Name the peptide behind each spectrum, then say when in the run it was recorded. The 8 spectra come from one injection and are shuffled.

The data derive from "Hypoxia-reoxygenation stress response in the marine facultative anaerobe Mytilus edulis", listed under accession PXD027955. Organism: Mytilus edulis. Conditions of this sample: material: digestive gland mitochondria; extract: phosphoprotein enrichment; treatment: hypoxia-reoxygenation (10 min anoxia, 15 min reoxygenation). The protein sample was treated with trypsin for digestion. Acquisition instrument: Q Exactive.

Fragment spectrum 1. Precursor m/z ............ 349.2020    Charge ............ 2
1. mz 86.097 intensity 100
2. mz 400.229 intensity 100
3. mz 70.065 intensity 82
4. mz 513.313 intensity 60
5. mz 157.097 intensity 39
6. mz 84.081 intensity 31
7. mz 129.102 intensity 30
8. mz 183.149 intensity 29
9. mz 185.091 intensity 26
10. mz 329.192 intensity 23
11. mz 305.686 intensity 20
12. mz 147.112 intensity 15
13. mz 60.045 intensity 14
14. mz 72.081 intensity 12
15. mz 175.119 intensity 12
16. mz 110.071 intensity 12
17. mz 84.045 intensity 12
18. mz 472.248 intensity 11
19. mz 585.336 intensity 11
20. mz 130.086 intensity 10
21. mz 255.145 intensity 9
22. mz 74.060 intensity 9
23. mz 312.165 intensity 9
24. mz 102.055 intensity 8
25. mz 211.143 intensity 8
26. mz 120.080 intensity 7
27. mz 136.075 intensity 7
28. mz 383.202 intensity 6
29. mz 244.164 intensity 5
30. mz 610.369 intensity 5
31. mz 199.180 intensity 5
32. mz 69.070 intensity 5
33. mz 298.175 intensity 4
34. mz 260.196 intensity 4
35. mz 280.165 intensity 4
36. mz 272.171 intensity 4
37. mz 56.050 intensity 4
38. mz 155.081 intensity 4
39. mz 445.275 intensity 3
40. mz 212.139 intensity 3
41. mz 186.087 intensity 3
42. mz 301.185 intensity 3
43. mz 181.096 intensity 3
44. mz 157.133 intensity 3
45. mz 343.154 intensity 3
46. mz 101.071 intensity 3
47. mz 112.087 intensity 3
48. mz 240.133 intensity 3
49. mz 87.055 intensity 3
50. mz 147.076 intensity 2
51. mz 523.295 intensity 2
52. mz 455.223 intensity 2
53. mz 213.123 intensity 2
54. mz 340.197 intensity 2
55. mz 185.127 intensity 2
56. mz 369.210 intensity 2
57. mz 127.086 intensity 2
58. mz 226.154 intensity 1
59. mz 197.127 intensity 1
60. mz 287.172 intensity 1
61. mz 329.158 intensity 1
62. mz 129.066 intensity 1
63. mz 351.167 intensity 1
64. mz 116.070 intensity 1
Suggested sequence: SPIAGPR, probability 99%
Peak annotations: 60.045 = a1; 70.065 = P immonium; 86.097 = L/I immonium; 101.071 = int AG-CO; 112.087 = R-NH3 immonium; 127.086 = int GP-CO; 129.066 = int AG; 155.081 = int GP; 157.097 = a2; 157.133 = int IA-CO; 175.119 = y1; 183.149 = int PI-CO; 185.091 = b2; 185.127 = int IA; 211.143 = int PI; 255.145 = y2-NH3; 272.171 = y2; 280.165 = b3-H2O; 298.175 = b3; 305.686 = y6²⁺; 312.165 = y3-NH3; 329.192 = y3; 340.197 = precursor-H2O²⁺; 369.210 = b4; 383.202 = y4-NH3; 400.229 = y4; 513.313 = y5; 610.369 = y6
RT: 18.0 min

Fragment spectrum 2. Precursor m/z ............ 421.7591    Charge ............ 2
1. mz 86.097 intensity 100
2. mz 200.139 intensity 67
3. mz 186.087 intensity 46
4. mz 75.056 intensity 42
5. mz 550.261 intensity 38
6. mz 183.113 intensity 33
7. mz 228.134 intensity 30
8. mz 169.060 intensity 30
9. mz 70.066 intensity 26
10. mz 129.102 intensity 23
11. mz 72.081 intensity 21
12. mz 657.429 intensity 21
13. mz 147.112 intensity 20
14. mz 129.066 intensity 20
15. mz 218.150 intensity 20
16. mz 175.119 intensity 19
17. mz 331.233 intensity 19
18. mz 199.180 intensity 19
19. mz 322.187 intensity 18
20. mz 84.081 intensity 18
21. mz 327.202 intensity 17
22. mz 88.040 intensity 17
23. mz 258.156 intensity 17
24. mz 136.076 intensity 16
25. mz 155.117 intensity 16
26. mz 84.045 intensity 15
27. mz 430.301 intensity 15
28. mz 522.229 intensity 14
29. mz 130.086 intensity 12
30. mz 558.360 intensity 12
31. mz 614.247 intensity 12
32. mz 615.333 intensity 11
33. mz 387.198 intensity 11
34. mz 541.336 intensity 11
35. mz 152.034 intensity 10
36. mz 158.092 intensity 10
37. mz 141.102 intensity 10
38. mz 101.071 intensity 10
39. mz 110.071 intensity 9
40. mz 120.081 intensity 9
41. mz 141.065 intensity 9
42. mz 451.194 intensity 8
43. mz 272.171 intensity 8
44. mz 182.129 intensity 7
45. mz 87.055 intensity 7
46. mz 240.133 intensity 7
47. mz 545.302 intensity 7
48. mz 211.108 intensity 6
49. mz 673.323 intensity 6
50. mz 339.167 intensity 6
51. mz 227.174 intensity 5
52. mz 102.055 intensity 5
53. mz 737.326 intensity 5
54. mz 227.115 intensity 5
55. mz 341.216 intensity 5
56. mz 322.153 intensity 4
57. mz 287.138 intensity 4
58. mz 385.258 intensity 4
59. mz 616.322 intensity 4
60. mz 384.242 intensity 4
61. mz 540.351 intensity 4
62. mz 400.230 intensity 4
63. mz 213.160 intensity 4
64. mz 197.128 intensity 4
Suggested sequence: GQVQVLAK, probability 99%
Peak annotations: 72.081 = V immonium; 84.045 = Q-NH3 immonium; 84.081 = K-NH3 immonium; 86.097 = L/I immonium; 101.071 = Q immonium; 129.102 = y1-H2O; 130.086 = y1-NH3; 147.112 = y1; 158.092 = a2; 169.060 = b2-NH3; 186.087 = b2; 200.139 = y2-H2O; 218.150 = y2; 327.202 = int VQV; 331.233 = y3; 341.216 = int QVL; 430.301 = y4; 541.336 = y5-NH3; 558.360 = y5; 657.429 = y6
RT: 26.0 min

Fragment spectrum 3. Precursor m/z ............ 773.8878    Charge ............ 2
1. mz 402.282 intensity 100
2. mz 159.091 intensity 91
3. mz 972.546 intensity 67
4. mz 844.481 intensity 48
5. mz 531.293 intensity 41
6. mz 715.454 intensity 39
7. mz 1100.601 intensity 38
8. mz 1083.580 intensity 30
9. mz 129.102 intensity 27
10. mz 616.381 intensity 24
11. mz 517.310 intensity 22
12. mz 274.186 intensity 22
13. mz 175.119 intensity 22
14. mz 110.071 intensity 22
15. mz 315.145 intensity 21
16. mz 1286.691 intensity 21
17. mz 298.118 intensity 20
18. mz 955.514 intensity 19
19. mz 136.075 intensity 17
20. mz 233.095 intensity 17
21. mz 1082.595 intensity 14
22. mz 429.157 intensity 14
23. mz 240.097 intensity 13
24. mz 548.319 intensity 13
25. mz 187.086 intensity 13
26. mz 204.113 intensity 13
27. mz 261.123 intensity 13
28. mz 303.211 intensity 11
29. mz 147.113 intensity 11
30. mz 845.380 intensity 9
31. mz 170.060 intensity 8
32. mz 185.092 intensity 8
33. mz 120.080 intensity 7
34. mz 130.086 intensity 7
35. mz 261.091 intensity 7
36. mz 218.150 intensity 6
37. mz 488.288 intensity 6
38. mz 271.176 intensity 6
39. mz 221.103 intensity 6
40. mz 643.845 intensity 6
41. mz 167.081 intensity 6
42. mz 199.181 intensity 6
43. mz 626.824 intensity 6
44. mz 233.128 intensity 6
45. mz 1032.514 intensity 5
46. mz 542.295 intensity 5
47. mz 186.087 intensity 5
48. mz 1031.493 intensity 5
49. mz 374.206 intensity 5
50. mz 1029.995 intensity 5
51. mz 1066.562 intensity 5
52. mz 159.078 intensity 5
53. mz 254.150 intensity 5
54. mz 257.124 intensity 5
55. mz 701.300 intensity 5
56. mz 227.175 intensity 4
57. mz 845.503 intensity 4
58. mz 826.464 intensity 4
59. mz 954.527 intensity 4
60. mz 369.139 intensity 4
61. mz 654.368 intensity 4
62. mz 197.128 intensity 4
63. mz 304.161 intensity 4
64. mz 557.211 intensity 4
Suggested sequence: EMWQQEVVDVRK, probability 99%
Peak annotations: 129.102 = y1-H2O; 130.086 = y1-NH3; 147.113 = y1; 159.091 = W immonium; 233.095 = a2; 257.124 = int QQ; 261.091 = b2; 303.211 = y2; 315.145 = int WQ; 402.282 = y3; 429.157 = b3-H2O; 517.310 = y4; 542.295 = y9-NH3²⁺; 557.211 = b4-H2O; 616.381 = y5; 643.845 = y10²⁺; 715.454 = y6; 826.464 = y7-H2O; 844.481 = y7; 954.527 = y8-H2O; 955.514 = y8-NH3; 972.546 = y8; 1082.595 = y9-H2O; 1083.580 = y9-NH3; 1100.601 = y9; 1286.691 = y10
RT: 73.6 min

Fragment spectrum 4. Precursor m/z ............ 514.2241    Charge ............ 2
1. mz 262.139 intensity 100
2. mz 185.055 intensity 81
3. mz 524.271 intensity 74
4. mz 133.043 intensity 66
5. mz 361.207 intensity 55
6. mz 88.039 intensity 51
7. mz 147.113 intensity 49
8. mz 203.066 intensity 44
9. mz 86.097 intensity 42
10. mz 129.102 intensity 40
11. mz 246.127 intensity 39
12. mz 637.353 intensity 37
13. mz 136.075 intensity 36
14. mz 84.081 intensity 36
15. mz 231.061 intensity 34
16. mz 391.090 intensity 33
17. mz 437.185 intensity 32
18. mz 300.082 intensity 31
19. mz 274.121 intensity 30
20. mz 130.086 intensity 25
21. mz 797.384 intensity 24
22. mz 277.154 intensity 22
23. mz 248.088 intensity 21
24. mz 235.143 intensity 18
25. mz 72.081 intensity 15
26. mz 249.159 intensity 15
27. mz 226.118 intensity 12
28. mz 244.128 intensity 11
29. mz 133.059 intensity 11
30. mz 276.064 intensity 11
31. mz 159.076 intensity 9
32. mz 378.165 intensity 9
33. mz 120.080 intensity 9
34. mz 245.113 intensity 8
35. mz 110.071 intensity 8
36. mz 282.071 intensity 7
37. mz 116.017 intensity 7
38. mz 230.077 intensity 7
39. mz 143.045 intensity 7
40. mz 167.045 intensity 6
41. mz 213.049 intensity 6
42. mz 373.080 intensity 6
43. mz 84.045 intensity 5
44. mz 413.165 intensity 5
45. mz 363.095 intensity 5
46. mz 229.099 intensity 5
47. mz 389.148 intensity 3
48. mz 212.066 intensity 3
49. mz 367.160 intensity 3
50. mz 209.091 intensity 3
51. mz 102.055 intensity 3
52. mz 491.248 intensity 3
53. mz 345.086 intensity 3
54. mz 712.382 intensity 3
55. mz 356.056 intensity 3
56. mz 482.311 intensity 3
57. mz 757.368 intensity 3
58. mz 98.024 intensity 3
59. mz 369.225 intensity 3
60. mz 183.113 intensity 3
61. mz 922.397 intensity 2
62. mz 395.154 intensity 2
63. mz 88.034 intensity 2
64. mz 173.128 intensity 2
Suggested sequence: DDC(cam)LYVDK, probability 99%
Peak annotations: 72.081 = V immonium; 84.081 = K-NH3 immonium; 86.097 = L/I immonium; 88.039 = a1; 129.102 = y1-H2O; 130.086 = y1-NH3; 133.043 = C(cam) immonium; 136.075 = Y immonium; 147.113 = y1; 203.066 = a2; 213.049 = b2-H2O; 231.061 = b2; 244.128 = y2-H2O; 245.113 = y2-NH3; 246.127 = int C(cam)L-CO; 249.159 = int LY-CO; 262.139 = y2; 274.121 = int C(cam)L; 276.064 = int DC(cam); 277.154 = int LY; 361.207 = y3; 363.095 = a3; 373.080 = b3-H2O; 378.165 = int YVD; 389.148 = int DC(cam)L; 391.090 = b3; 437.185 = int C(cam)LY; 491.248 = int LYVD; 524.271 = y4; 637.353 = y5; 797.384 = y6
RT: 55.5 min

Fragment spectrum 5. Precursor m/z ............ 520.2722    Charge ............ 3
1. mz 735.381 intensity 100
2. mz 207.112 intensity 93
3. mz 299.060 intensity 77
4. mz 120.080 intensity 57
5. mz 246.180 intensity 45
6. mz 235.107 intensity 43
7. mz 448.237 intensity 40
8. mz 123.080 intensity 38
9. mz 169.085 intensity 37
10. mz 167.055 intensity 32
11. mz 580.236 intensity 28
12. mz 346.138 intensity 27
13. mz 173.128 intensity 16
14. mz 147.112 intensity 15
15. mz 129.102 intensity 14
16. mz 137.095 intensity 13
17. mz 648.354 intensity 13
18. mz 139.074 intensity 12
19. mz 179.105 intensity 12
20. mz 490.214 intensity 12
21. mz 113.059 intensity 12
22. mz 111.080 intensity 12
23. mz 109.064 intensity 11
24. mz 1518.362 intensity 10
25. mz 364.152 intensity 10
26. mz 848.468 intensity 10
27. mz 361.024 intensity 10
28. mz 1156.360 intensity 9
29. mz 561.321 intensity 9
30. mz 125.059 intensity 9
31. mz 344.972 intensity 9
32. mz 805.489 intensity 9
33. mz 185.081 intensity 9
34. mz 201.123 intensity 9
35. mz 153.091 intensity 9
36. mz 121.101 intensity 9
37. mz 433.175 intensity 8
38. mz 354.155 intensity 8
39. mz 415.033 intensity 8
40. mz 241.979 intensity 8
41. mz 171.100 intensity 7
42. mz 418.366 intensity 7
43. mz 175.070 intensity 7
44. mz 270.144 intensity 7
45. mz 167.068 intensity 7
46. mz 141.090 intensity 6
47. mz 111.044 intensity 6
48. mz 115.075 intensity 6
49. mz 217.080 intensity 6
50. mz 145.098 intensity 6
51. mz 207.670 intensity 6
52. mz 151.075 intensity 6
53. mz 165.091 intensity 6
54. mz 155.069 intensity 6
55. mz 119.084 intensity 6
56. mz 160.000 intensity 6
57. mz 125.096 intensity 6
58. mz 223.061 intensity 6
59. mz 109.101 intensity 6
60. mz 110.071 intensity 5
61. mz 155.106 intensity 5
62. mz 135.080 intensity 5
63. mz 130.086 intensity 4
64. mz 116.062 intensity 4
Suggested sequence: SFFSEIISSISDVK, probability 99%
Peak annotations: 120.080 = F immonium; 129.102 = y1-H2O; 130.086 = y1-NH3; 147.112 = y1; 173.128 = int IS-CO; 175.070 = int SS; 201.123 = int IS; 207.112 = a2; 217.080 = int SE; 235.107 = b2; 246.180 = y2; 448.237 = y4; 561.321 = y5; 580.236 = b5-H2O; 648.354 = y6; 735.381 = y7; 848.468 = y8
RT: 150.2 min

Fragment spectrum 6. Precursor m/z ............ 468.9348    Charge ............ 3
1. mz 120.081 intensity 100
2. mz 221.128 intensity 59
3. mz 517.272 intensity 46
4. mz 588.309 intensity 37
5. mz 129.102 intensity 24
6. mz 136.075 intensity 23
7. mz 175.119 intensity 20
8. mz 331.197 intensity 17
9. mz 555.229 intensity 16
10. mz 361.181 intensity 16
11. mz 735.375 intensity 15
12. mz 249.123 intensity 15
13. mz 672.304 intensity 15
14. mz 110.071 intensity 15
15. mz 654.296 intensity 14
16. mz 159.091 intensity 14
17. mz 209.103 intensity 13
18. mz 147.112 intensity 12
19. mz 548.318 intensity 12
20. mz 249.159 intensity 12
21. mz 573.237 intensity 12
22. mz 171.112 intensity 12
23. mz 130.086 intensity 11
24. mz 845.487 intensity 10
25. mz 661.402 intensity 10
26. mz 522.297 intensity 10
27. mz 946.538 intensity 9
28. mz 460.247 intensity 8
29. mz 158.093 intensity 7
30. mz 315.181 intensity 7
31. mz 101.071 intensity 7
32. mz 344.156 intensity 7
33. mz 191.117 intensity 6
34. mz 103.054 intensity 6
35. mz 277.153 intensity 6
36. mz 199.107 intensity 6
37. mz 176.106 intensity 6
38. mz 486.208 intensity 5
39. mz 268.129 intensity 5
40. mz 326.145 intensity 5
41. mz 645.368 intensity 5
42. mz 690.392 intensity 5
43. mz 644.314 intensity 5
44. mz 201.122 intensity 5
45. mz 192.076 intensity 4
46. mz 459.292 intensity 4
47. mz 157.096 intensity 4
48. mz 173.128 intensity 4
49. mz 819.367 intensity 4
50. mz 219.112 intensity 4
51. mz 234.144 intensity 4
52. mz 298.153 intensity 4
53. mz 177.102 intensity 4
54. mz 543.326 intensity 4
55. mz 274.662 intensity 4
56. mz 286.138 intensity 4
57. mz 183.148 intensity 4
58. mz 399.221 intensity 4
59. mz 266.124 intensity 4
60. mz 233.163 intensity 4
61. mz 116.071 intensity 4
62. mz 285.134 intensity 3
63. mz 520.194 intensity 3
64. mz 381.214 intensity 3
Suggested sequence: TFLPTSLWKPSK, probability 99%
Peak annotations: 120.081 = F immonium; 129.102 = y1-H2O; 130.086 = y1-NH3; 147.112 = y1; 157.096 = y3-H2O²⁺; 159.091 = W immonium; 221.128 = a2; 234.144 = y2; 249.123 = b2; 268.129 = int PTS-H2O; 286.138 = int PTS; 331.197 = y3; 399.221 = int LPTS; 459.292 = y4; 522.297 = y9²⁺; 645.368 = y5; 845.487 = y7; 946.538 = y8
RT: 88.1 min

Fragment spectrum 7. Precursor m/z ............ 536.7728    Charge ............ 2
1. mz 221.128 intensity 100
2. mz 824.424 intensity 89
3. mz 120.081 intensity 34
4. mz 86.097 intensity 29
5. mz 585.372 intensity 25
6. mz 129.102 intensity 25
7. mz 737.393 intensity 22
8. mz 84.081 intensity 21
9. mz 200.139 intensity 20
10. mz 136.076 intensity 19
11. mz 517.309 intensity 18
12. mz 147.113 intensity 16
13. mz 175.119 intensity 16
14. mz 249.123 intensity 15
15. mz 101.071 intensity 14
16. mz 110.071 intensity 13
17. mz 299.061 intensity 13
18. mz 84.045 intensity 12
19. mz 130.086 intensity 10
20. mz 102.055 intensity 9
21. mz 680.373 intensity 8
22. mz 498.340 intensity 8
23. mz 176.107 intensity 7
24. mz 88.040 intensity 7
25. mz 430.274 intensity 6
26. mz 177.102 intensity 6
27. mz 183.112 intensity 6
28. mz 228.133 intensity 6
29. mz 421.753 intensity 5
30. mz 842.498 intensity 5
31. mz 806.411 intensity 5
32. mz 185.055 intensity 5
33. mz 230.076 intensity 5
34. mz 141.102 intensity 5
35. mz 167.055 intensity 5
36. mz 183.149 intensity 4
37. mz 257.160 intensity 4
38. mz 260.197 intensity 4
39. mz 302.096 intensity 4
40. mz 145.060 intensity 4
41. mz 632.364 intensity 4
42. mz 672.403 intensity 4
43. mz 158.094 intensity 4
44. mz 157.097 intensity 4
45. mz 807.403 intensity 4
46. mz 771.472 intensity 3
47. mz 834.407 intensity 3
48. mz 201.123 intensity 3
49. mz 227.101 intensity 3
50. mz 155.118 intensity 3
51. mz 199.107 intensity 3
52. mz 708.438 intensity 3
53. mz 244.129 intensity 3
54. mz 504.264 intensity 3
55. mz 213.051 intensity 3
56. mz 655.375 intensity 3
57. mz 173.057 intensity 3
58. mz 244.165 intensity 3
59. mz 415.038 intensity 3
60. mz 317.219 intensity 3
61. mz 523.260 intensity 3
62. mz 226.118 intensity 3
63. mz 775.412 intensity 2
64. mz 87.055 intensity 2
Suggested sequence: TFSGYSGVVR, probability 99%
Peak annotations: 120.081 = F immonium; 129.102 = int GV-CO; 136.076 = Y immonium; 145.060 = int SG; 157.097 = int GV; 158.094 = y1-NH3; 175.119 = y1; 221.128 = a2; 226.118 = int SGV-H2O; 244.129 = int SGV; 249.123 = b2; 257.160 = y2-NH3; 430.274 = y4; 517.309 = y5; 680.373 = y6; 737.393 = y7; 806.411 = y8-H2O; 807.403 = y8-NH3; 824.424 = y8
RT: 54.1 min

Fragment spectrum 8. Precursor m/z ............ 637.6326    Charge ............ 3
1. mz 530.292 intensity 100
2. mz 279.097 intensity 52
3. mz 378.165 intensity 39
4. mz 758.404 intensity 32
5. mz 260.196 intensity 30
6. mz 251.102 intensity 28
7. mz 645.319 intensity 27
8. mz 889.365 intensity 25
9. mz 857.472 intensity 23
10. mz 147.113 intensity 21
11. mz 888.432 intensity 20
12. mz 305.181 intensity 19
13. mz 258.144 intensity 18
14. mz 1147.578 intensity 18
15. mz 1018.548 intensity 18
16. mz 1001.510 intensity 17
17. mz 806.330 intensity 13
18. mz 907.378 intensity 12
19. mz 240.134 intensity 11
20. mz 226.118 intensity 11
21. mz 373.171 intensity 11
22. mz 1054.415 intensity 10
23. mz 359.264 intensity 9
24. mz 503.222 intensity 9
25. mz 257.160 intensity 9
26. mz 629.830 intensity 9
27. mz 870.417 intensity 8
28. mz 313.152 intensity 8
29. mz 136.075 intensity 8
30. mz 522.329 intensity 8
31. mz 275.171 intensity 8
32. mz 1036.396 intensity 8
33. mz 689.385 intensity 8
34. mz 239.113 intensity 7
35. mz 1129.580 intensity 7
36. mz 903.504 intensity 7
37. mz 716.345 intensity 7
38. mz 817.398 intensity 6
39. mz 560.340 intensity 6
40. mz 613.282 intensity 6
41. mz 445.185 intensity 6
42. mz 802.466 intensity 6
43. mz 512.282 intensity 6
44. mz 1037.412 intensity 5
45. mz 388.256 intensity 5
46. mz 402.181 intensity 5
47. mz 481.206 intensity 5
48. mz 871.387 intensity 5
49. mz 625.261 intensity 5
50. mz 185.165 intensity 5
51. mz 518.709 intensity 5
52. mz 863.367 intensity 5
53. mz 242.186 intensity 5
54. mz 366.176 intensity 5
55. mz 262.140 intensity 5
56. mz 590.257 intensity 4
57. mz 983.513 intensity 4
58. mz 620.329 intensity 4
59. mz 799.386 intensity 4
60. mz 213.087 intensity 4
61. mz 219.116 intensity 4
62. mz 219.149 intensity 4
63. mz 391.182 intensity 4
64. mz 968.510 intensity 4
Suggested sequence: YTHTSTDTM(ox)VIDPQSAK, probability 99%
Peak annotations: 136.075 = Y immonium; 147.113 = y1; 213.087 = int DP; 226.118 = int PQ; 239.113 = int TH; 305.181 = y3; 313.152 = int PQS; 402.181 = b3; 445.185 = b8-H2O²⁺; 503.222 = b4; 512.282 = y5-H2O; 518.709 = b9-H2O²⁺; 530.292 = y5; 590.257 = b5; 645.319 = y6; 758.404 = y7; 806.330 = b7; 857.472 = y8; 889.365 = b8-H2O; 907.378 = b8; 1036.396 = b9-H2O; 1054.415 = b9
RT: 40.8 min